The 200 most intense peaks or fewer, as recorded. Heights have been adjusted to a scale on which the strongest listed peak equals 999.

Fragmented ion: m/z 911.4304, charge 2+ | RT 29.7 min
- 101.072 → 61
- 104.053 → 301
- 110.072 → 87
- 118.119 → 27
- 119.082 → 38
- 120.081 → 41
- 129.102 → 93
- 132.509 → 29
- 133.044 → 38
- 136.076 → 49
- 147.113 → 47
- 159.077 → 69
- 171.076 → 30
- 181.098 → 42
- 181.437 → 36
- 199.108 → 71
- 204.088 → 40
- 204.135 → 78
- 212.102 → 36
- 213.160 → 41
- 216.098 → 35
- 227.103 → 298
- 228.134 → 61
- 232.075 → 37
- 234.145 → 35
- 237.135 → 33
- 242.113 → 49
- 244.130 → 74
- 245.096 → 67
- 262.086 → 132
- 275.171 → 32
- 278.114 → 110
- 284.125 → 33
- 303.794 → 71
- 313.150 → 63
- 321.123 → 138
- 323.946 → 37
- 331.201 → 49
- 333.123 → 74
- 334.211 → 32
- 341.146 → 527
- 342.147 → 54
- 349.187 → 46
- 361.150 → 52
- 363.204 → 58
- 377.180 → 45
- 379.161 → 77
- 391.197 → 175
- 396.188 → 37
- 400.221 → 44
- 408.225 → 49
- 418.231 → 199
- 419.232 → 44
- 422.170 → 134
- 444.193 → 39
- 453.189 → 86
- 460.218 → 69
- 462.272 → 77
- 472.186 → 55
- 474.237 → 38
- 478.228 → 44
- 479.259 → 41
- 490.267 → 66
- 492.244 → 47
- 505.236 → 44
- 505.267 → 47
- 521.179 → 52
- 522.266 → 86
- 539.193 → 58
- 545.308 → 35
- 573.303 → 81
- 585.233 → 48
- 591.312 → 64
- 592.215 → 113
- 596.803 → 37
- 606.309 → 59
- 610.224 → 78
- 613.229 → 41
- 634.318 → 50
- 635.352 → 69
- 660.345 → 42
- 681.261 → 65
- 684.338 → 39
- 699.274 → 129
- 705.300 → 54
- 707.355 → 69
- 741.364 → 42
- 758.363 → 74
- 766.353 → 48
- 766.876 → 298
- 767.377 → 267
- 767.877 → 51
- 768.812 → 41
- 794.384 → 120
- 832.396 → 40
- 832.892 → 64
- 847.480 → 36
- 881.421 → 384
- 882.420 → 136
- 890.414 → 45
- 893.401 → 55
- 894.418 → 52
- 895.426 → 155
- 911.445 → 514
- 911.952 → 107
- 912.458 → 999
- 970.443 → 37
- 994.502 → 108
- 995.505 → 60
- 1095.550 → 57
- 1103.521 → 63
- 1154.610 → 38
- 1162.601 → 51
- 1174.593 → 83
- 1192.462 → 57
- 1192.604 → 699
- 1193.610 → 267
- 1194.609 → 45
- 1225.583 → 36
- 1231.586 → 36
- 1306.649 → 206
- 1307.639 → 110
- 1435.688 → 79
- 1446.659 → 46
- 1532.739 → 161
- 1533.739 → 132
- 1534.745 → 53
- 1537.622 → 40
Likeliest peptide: SAMPENPTISSTTSPSSK - near certain
Mods: none | Formula: C74H124N20O31S | Monoisotopic mass: 1820.8462 Da | Intensity explained: 42% | Precursor neutral mass: 1820.846 Da | Residues the ladder does not order: S1-A2, P15-S16
Peak annotations:
104.053 immonium M
129.102 y1-H2O
147.113 y1
159.077 b2
234.145 y2
313.150 internal NPT
341.146 internal PEN
342.147 internal PEN iso1
400.221 y4-H2O
418.231 y4
419.232 y4 iso1
472.186 internal MPEN
505.267 y5
596.803 y12^2
606.309 y6
613.229 b6-NH3
707.355 y7
758.363 y15-NH3^2
766.876 y15^2
767.377 y15^2 iso1
767.877 y15^2 iso2
794.384 y8
832.396 y16^2
832.892 y16^2 iso1
881.421 y9
882.420 y9 iso1
994.502 y10
995.505 y10 iso1
1095.550 y11
1174.593 y12-H2O
1192.604 y12
1193.610 y12 iso1
1194.609 y12 iso2
1306.649 y13
1435.688 y14
1532.739 y15
1533.739 y15 iso1
1534.745 y15 iso2

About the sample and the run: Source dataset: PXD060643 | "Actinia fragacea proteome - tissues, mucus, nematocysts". Derived from Actinia fragacea. Recorded for this sample: extract: SDT buffer protein extract, trypsin digest. The protease used was trypsin. The instrument in this experiment was Q Exactive HF; ions were fragmented by HCD.